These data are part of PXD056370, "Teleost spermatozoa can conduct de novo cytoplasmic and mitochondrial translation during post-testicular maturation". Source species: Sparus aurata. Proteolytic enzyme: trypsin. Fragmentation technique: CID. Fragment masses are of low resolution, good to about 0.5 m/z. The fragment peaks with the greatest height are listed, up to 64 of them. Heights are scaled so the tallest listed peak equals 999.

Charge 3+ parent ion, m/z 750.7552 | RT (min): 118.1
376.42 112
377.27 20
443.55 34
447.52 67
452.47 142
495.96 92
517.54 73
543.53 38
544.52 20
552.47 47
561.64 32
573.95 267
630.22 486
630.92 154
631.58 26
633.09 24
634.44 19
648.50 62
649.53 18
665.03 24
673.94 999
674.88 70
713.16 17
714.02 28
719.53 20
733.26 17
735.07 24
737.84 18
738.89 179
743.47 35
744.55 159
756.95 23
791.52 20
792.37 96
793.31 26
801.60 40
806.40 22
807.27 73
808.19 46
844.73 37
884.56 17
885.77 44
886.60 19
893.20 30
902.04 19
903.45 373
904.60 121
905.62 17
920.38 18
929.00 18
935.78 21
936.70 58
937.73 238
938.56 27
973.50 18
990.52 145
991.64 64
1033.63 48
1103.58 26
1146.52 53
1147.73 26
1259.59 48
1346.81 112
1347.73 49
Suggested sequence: [TMT6plex]-ASGQAFELILSPSASNAK[TMT6plex] picked at isotope +1
Confidence in the match: 0.99
Runners-up: none close
Calculated mass: 2248.2469 Da | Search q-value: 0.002 | Protein match: Stathmin (STMN1, A0A671W6H9) | Protein's organism: Sparus aurata | Neutral mass: 2249.244 Da (M+1 peak) | Residues the ladder does not order: A1-F6, E7-L8, S13-A14, S15-N16
Explained peaks:
376.42,y1
377.27,y1+i
447.52,y2
452.47,y7^2
495.96,y8^2
552.47,y9^2
573.95,b9^2
630.22,b10^2
648.50,y4
649.53,y4+i
673.94,b11^2
744.55,precursor-H2O^3
756.95,b13-H2O^2
791.52,b6
792.37,b14-H2O^2
801.60,b14^2
806.40,y6
903.45,y7
904.60,y7+i
937.73,b17^2
990.52,y8
991.64,y8+i
1033.63,b8
1103.58,y9
1146.52,b9
1259.59,b10
1346.81,b11
1347.73,b11+i